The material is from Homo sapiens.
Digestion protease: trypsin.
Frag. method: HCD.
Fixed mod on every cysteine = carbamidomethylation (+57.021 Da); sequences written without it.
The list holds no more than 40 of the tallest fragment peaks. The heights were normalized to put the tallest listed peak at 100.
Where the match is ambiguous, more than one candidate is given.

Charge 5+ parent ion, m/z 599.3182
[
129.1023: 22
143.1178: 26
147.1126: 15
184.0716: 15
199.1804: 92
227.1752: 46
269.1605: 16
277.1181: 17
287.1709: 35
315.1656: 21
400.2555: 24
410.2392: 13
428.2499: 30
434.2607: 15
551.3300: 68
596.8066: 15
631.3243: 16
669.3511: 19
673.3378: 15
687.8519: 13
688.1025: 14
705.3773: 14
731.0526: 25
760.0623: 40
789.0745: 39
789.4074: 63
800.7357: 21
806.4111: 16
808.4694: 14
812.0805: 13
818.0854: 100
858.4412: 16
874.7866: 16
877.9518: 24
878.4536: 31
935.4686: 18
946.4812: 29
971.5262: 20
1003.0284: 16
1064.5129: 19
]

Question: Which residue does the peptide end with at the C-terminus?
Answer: Lysine, symbol K.

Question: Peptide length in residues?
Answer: Residue count: 29.

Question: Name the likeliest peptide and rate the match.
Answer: ILGSGISSSSVLHGMVFKKETEGDVTSVK
Assignment confidence: secure

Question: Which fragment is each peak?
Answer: 818.0854 -> y23+++; 199.1804 -> a2; 789.4074 -> y22+++ 13C; 227.1752 -> b2; 760.0623 -> y21+++; 789.0745 -> y22+++; 878.4536 -> y16++ 13C; 428.2499 -> b5; 946.4812 -> y17++; 731.0526 -> y20+++; 877.9518 -> y16++; 400.2555 -> a5; 129.1023 -> y1-H2O; 315.1656 -> int LGSG; 1064.5129 -> y10; 935.4686 -> y9; 874.7866 -> y25+++; 1003.0284 -> y18++; 631.3243 -> y17+++; 434.2607 -> y4; 596.8066 -> y11++; 147.1126 -> y1; 705.3773 -> y7; 410.2392 -> b5-H2O

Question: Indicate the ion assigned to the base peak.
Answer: m/z 818.0854 is identified as y23+++, representing the last 23 residues (SSSSVLHGMVFKKETEGDVTSVK), charge 3+.

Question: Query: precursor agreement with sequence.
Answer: The deviation from the calculated m/z of 599.3190 is -1.4 ppm.

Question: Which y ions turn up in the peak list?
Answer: y1, y4, y7, y9, y10, y11, y16, y17, y18, y20, y21, y22, y23 and y25.

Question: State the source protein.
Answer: T-complex protein 1 subunit theta (CCT8, P50990), residues 207 to 235.